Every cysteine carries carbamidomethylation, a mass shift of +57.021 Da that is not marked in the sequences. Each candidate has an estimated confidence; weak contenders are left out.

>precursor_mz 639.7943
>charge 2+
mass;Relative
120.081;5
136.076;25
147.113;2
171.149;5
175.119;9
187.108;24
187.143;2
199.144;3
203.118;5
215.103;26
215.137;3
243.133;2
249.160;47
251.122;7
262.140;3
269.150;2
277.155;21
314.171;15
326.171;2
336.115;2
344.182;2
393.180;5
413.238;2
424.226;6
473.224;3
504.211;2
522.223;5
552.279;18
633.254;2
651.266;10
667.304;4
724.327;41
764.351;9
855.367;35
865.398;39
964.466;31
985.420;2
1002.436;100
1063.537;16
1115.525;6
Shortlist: {"YIFMGDYVDR": "90%", "YLFMGDYVDR": "5%"}
Modified residues: none
Molecular formula: C59H83N13O17S
Calculated mass: 1277.5751 Da
Mass error: -0.8 ppm
Explained intensity: 67%
Neutral mass: 1277.574 Da
Order not shown by the fragments: Y7-D9
Interpreted peaks for the first candidate: 1002.44 [y8+], 249.16 [a2+], 724.33 [y6+], 855.37 [y7+], 215.10 [internal VD], 136.08 [Imm-Y], 187.11 [internal VD-CO], 277.16 [b2+], 552.28 [y4+], 175.12 [y1+], 424.23 [b3+], 1115.53 [y9+], 120.08 [Imm-F], 667.30 [y5+]

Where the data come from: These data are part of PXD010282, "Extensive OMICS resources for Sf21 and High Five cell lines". The study's record names Spodoptera frugiperda and Trichoplusia ni. Conditions of this sample: strain: High Five; material: cells; extract: tryptic peptides, high pH reversed-phase prefractionated; method: MaxQuant Andromeda peak list, HCD FTMS. Protease used: trypsin. Fragment peaks have been charge-reduced to 1+ wherever their charge could be determined.